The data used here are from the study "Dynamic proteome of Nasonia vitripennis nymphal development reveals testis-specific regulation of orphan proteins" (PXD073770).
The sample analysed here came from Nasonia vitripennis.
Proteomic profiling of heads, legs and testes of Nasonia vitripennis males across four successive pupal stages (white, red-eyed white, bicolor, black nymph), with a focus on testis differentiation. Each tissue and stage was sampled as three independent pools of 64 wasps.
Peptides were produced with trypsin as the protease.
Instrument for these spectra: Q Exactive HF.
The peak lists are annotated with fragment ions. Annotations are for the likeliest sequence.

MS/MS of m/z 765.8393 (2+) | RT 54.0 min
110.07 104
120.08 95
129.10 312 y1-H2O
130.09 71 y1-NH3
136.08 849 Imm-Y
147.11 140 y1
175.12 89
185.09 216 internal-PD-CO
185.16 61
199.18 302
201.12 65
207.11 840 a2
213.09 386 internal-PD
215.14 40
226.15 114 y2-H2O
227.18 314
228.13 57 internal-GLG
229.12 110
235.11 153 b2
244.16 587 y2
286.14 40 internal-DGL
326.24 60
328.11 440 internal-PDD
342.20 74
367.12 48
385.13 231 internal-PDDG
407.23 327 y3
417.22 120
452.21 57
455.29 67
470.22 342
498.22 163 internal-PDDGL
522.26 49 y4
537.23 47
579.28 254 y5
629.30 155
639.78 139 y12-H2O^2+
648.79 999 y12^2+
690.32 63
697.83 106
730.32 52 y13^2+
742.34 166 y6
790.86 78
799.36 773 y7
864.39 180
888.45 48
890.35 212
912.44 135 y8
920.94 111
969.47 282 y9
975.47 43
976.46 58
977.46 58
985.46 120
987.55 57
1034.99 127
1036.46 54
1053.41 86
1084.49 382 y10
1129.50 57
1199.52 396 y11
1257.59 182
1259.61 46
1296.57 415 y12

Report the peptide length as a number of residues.
14 residues long.

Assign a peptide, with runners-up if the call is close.
AYPDDGLGYGDYPK 0.99
Probable co-eluting peptide: LLVEIFADHPGQSGGGGKDAGGGR, charge 3, m/z 765.72; its peaks: 175.12 y1, 227.18 b2, 326.24 b3, 417.22 y5, 455.29 b4, 1257.59 y15